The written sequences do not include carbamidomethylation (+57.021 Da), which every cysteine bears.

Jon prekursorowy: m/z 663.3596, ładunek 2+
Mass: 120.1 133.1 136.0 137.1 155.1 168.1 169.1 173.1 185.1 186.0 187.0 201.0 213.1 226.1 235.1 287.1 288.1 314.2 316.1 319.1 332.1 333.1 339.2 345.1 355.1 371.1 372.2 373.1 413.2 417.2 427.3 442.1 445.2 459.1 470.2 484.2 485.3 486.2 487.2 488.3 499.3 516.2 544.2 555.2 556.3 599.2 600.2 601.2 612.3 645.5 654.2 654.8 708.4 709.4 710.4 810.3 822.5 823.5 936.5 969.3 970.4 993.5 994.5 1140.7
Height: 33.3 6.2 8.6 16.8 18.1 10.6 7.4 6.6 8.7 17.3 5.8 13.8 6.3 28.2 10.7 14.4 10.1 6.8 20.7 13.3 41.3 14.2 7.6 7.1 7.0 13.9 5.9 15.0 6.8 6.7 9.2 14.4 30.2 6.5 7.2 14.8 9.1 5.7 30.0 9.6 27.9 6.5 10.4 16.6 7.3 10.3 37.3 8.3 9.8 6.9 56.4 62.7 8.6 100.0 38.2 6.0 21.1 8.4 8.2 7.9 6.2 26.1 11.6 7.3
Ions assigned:
155.1 y1
226.1 y2
339.2 y3
499.3 y4
612.3 y5
709.4 y6
355.1 y6++
822.5 y7
936.5 y8
993.5 y9
1140.7 y10
186.0 b2
333.1 b3
137.1 y1-H2O
168.1 b2-H2O
316.1 b3-NH3
373.1 b4-NH3
487.2 b5-NH3
600.2 b6-NH3
810.3 b8-NH3
969.3 b9-H2O
599.2 b6-H2O or y11++
654.2 parent-H2O++
120.1 imm. F
488.3 b5-NH3 isotope
601.2 b6-NH3 isotope
710.4 y6 isotope
823.5 y7 isotope
994.5 y9 isotope
ID: QGFGNLPICIAK(+8.01) - 0.99
Mods: a heavy SILAC label on K12
Formula: C53[13C]6H96N14[15N]2O16S
Explained intensity: 59%
Backbone bonds with an ion: 10 of 11
Observed mass: 1324.705 Da
Stretches of unproven order: Q1-G2

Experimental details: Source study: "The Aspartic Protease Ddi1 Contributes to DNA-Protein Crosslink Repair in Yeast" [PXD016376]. Taxon: Saccharomyces cerevisiae. The enzyme used for digestion was trypsin. For these measurements the instrument was Orbitrap Fusion and fragmentation was done by HCD. Fragments were measured at unit resolution, so match them within 0.5 m/z.